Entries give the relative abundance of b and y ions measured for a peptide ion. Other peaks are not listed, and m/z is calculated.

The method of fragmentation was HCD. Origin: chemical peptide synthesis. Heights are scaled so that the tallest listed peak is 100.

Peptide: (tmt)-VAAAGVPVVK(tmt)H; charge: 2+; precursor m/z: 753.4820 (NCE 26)
<mz>156.077</mz><i>8</i> y1+
<mz>329.239</mz><i>31</i> b1+
<mz>400.276</mz><i>20</i> b2+
<mz>404.766</mz><i>2</i> y5++
<mz>471.313</mz><i>24</i> b3+
<mz>513.335</mz><i>16</i> y2+
<mz>542.350</mz><i>26</i> b4+
<mz>553.848</mz><i>1</i> y9++
<mz>589.366</mz><i>3</i> y10++
<mz>599.371</mz><i>18</i> b5+
<mz>612.403</mz><i>9</i> y3+
<mz>675.947</mz><i>100</i> b10++
<mz>698.440</mz><i>83</i> b6+
<mz>711.471</mz><i>1</i> y4+
<mz>808.524</mz><i>83</i> y5+
<mz>894.561</mz><i>5</i> b8+
<mz>907.593</mz><i>4</i> y6+
<mz>964.614</mz><i>16</i> y7+
<mz>993.629</mz><i>5</i> b9+
<mz>1035.651</mz><i>11</i> y8+
<mz>1106.688</mz><i>9</i> y9+
<mz>1177.725</mz><i>17</i> y10+

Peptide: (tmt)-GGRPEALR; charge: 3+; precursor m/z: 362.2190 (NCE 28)
<mz>175.119</mz><i>100</i> y1+
<mz>250.661</mz><i>77</i> b3++
<mz>287.192</mz><i>11</i> b1+
<mz>288.203</mz><i>19</i> y2+
<mz>293.171</mz><i>37</i> y5++
<mz>299.187</mz><i>2</i> b4++
<mz>344.213</mz><i>22</i> b2+
<mz>359.240</mz><i>58</i> y3+
<mz>363.708</mz><i>52</i> b5++
<mz>371.222</mz><i>1</i> y6++
<mz>399.227</mz><i>61</i> b6++
<mz>399.733</mz><i>25</i> y7++
<mz>455.769</mz><i>36</i> b7++
<mz>488.283</mz><i>32</i> y4+
<mz>585.336</mz><i>100</i> y5+
<mz>726.410</mz><i>5</i> b5+
<mz>797.447</mz><i>2</i> b6+

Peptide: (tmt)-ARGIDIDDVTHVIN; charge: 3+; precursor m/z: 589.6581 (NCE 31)
<mz>133.061</mz><i>10</i> y1+
<mz>246.145</mz><i>18</i> y2+
<mz>345.213</mz><i>2</i> y3+
<mz>371.724</mz><i>26</i> b5++
<mz>482.272</mz><i>3</i> y4+
<mz>485.780</mz><i>11</i> b7++
<mz>543.293</mz><i>31</i> b8++
<mz>592.827</mz><i>21</i> b9++
<mz>643.351</mz><i>100</i> b10++
<mz>711.881</mz><i>36</i> b11++
<mz>761.415</mz><i>7</i> b12++
<mz>1285.695</mz><i>2</i> b10+

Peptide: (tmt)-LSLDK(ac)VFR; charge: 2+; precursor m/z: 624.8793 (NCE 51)
<mz>175.119</mz><i>79</i> y1+
<mz>322.187</mz><i>16</i> y2+
<mz>343.254</mz><i>46</i> b1+
<mz>421.256</mz><i>9</i> y3+
<mz>430.286</mz><i>48</i> b2+
<mz>543.370</mz><i>13</i> b3+
<mz>591.361</mz><i>58</i> y4+
<mz>658.397</mz><i>100</i> b4+
<mz>706.388</mz><i>5</i> y5+
<mz>819.472</mz><i>4</i> y6+
<mz>828.503</mz><i>9</i> b5+
<mz>906.504</mz><i>11</i> y7+

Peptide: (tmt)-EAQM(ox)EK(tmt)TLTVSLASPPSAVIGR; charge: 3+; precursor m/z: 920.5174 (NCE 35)
<mz>175.119</mz><i>22</i> y1+
<mz>232.140</mz><i>8</i> y2+
<mz>345.224</mz><i>7</i> y3+
<mz>350.211</mz><i>4</i> y7++
<mz>359.213</mz><i>27</i> b1+
<mz>398.737</mz><i>19</i> y8++
<mz>430.250</mz><i>16</i> b2+
<mz>444.293</mz><i>6</i> y4+
<mz>515.330</mz><i>8</i> y5+
<mz>558.308</mz><i>17</i> b3+
<mz>596.326</mz><i>7</i> b6++
<mz>602.362</mz><i>7</i> y6+
<mz>646.850</mz><i>15</i> b7++
<mz>699.415</mz><i>23</i> y7+
<mz>703.392</mz><i>22</i> b8++
<mz>753.916</mz><i>25</i> b9++
<mz>796.468</mz><i>100</i> y8+
<mz>803.450</mz><i>20</i> b10++
<mz>846.966</mz><i>28</i> b11++
<mz>883.500</mz><i>65</i> y9+
<mz>903.508</mz><i>13</i> b12++
<mz>939.026</mz><i>24</i> b13++
<mz>954.537</mz><i>70</i> y10+
<mz>963.583</mz><i>13</i> y17++
<mz>982.542</mz><i>22</i> b14++
<mz>1028.104</mz><i>4</i> y18++
<mz>1067.621</mz><i>28</i> y11+
<mz>1154.653</mz><i>79</i> y12+
<mz>1191.644</mz><i>4</i> b6+
<mz>1253.721</mz><i>35</i> y13+
<mz>1354.769</mz><i>35</i> y14+
<mz>1467.853</mz><i>12</i> y15+
<mz>1568.901</mz><i>8</i> y16+

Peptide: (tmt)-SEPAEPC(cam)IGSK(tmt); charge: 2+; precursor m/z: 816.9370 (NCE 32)
<mz>317.202</mz><i>17</i> b1+
<mz>376.276</mz><i>15</i> y1+
<mz>445.752</mz><i>6</i> y6++
<mz>446.245</mz><i>76</i> b2+
<mz>463.308</mz><i>9</i> y2+
<mz>520.329</mz><i>28</i> y3+
<mz>543.298</mz><i>5</i> b3+
<mz>594.318</mz><i>5</i> y9++
<mz>614.335</mz><i>15</i> b4+
<mz>633.413</mz><i>10</i> y4+
<mz>743.377</mz><i>66</i> b5+
<mz>793.444</mz><i>6</i> y5+
<mz>840.430</mz><i>2</i> b6+
<mz>890.497</mz><i>100</i> y6+
<mz>1000.461</mz><i>8</i> b7+
<mz>1019.539</mz><i>10</i> y7+
<mz>1090.576</mz><i>4</i> y8+
<mz>1113.545</mz><i>9</i> b8+
<mz>1170.566</mz><i>4</i> b9+
<mz>1187.629</mz><i>59</i> y9+
<mz>1257.598</mz><i>4</i> b10+
<mz>1316.672</mz><i>6</i> y10+

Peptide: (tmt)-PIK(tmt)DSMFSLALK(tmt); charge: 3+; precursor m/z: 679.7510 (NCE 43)
<mz>327.223</mz><i>2</i> b1+
<mz>376.276</mz><i>99</i> y1+
<mz>399.286</mz><i>8</i> b3++
<mz>440.307</mz><i>14</i> b2+
<mz>456.800</mz><i>100</i> b4++
<mz>489.360</mz><i>57</i> y2+
<mz>500.316</mz><i>37</i> b5++
<mz>560.397</mz><i>48</i> y3+
<mz>565.836</mz><i>31</i> b6++
<mz>639.370</mz><i>30</i> b7++
<mz>673.481</mz><i>16</i> y4+
<mz>682.886</mz><i>40</i> b8++
<mz>739.428</mz><i>14</i> b9++
<mz>760.513</mz><i>23</i> y5+
<mz>774.947</mz><i>16</i> b10++
<mz>799.473</mz><i>5</i> y10++
<mz>831.489</mz><i>3</i> b11++
<mz>856.015</mz><i>2</i> y11++
<mz>907.581</mz><i>10</i> y6+
<mz>999.624</mz><i>3</i> b5+
<mz>1038.622</mz><i>3</i> y7+
<mz>1125.654</mz><i>8</i> y8+
<mz>1130.664</mz><i>5</i> b6+
<mz>1240.681</mz><i>6</i> y9+
<mz>1364.765</mz><i>4</i> b8+

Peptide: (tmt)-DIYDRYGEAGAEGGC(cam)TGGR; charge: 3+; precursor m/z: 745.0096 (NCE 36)
<mz>175.119</mz><i>32</i> y1+
<mz>232.140</mz><i>4</i> y2+
<mz>289.162</mz><i>12</i> y3+
<mz>345.197</mz><i>42</i> b1+
<mz>390.210</mz><i>10</i> y4+
<mz>446.740</mz><i>28</i> b5++
<mz>458.281</mz><i>21</i> b2+
<mz>496.714</mz><i>2</i> y11++
<mz>528.272</mz><i>4</i> b6++
<mz>550.240</mz><i>5</i> y5+
<mz>556.782</mz><i>5</i> b7++
<mz>621.304</mz><i>42</i> b8++
<mz>656.822</mz><i>12</i> b9++
<mz>664.283</mz><i>73</i> y7+
<mz>685.333</mz><i>21</i> b10++
<mz>720.852</mz><i>25</i> b11++
<mz>736.371</mz><i>63</i> b4+
<mz>749.329</mz><i>100</i> y15++
<mz>785.373</mz><i>50</i> b12++
<mz>793.326</mz><i>32</i> y8+
<mz>806.842</mz><i>6</i> y16++
<mz>813.883</mz><i>19</i> b13++
<mz>842.394</mz><i>39</i> b14++
<mz>864.363</mz><i>17</i> y9+
<mz>888.374</mz><i>14</i> y17++
<mz>892.473</mz><i>2</i> b5+
<mz>921.384</mz><i>52</i> y10+
<mz>922.410</mz><i>38</i> b15++
<mz>944.916</mz><i>75</i> y18++
<mz>972.933</mz><i>9</i> b16++
<mz>992.421</mz><i>58</i> y11+
<mz>1001.444</mz><i>13</i> b17++
<mz>1029.955</mz><i>30</i> b18++
<mz>1121.464</mz><i>10</i> y12+
<mz>1178.485</mz><i>28</i> y13+
<mz>1241.600</mz><i>3</i> b8+
<mz>1312.637</mz><i>3</i> b9+
<mz>1341.549</mz><i>25</i> y14+

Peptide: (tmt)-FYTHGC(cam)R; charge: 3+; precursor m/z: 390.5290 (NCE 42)
<mz>175.119</mz><i>55</i> y1+
<mz>265.119</mz><i>14</i> y4++
<mz>335.150</mz><i>6</i> y2+
<mz>377.239</mz><i>100</i> b1+
<mz>392.171</mz><i>68</i> y3+
<mz>498.234</mz><i>4</i> b6++
<mz>529.230</mz><i>16</i> y4+
<mz>540.302</mz><i>33</i> b2+
<mz>630.278</mz><i>5</i> y5+
<mz>641.350</mz><i>7</i> b3+
<mz>793.341</mz><i>2</i> y6+

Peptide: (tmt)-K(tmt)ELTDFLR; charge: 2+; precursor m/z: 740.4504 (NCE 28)
<mz>175.119</mz><i>46</i> y1+
<mz>288.203</mz><i>4</i> y2+
<mz>435.271</mz><i>100</i> y3+
<mz>465.805</mz><i>2</i> b4++
<mz>523.318</mz><i>45</i> b5++
<mz>550.298</mz><i>3</i> y4+
<mz>587.428</mz><i>12</i> b1+
<mz>596.853</mz><i>22</i> b6++
<mz>651.346</mz><i>4</i> y5+
<mz>653.395</mz><i>16</i> b7++
<mz>716.471</mz><i>12</i> b2+
<mz>764.430</mz><i>12</i> y6+
<mz>829.555</mz><i>6</i> b3+
<mz>893.473</mz><i>8</i> y7+
<mz>930.602</mz><i>3</i> b4+
<mz>1045.629</mz><i>86</i> b5+
<mz>1192.698</mz><i>15</i> b6+
<mz>1305.782</mz><i>26</i> b7+